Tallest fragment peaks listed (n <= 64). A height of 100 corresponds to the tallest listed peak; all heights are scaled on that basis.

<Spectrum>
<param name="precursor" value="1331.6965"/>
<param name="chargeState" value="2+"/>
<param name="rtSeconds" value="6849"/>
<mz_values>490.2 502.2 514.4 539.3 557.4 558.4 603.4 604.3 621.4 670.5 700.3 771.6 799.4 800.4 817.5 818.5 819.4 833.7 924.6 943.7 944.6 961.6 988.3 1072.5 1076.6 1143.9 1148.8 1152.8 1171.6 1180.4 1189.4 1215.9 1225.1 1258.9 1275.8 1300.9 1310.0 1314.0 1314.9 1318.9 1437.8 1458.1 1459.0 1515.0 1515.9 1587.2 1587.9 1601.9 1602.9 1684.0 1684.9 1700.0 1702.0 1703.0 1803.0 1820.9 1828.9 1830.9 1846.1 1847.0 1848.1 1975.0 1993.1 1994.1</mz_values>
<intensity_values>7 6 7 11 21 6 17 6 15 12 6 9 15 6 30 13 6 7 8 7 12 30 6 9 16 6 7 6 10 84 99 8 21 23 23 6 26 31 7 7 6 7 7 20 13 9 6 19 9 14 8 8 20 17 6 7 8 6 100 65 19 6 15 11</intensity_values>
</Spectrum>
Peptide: ITAPHTPVPFSPVLEDQYLPTPDK
Estimated confidence: confident, 99%
Mods: none | Chemical formula: C124H188N28O37 | Precursor mass error: +3.5 ppm | Share of listed intensity explained: 79% | Cleavages seen: 16 of 23 | Protein match: Acetoin:2,6-dichlorophenolindophenol oxidoreductase subunit beta (acoB, O34591) | Location: 304-327 | Organism: Bacillus subtilis | Observed mass: 2661.378 Da | Order not fixed by the main ion series: I1-T2, P4-H5, P7-V8, P9-F10, P12-V13, P20-T21, P22-D23
Annotation:
ion	m/z
b5-H2O	502.2
y5-H2O	539.3
y5	557.4
y5 13C	558.4
b6-H2O	603.4
b6-H2O 13C	604.3
b6	621.4
y6	670.5
b8-H2O	799.4
b8-H2O 13C	800.4
b8	817.5
b8 13C	818.5
y7	833.7
y8-H2O	943.7
y8-NH3	944.6
y8	961.6
y19^2	1072.5
y9	1076.6
b11	1148.8
b21^2	1152.8
y21-H2O^2	1180.4
y21^2	1189.4
y22^2	1225.1
b23^2	1258.9
y11-H2O	1300.9
y11	1318.9
b14	1458.1
b14 13C	1459.0
y13	1515.0
y13 13C	1515.9
y14	1601.9
y14 13C	1602.9
b16-H2O	1684.0
b16-H2O 13C	1684.9
b16	1702.0
b16 13C	1703.0
y16-NH3	1828.9
y16	1846.1
y16 13C	1847.0
b18-H2O	1975.0
b18	1993.1
b18 13C	1994.1

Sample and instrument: The biological material was derived from Bacillus subtilis subsp. subtilis str. 168. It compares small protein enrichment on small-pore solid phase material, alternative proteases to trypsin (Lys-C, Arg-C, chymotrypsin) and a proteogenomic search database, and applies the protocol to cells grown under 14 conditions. The proteins were cleaved with trypsin. Peptides were fragmented with CID. Fragment m/z values are accurate only to about 0.5.